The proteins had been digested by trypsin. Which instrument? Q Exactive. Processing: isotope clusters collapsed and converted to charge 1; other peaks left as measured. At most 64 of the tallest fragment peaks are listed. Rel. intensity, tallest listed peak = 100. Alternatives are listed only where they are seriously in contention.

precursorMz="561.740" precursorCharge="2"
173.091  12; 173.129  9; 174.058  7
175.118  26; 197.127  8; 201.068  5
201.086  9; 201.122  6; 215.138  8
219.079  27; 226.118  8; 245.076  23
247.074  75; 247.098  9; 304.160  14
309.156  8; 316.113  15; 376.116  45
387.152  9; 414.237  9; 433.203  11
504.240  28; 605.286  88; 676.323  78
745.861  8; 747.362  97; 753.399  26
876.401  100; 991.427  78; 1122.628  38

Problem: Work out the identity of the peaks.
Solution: 175.118 -> y1, 304.160 -> y2, 433.203 -> y3, 504.240 -> y4, 605.286 -> y5, 676.323 -> y6, 747.362 -> y7, 876.401 -> y8, 991.427 -> y9, 247.074 -> b2, 376.116 -> b3, 219.079 -> a2, 173.091 -> int AT, 201.086 -> int EA, 245.076 -> int DE, 316.113 -> int DEA, 387.152 -> int DEAA

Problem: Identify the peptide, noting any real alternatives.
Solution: {"MDEAATAEER": "99%"}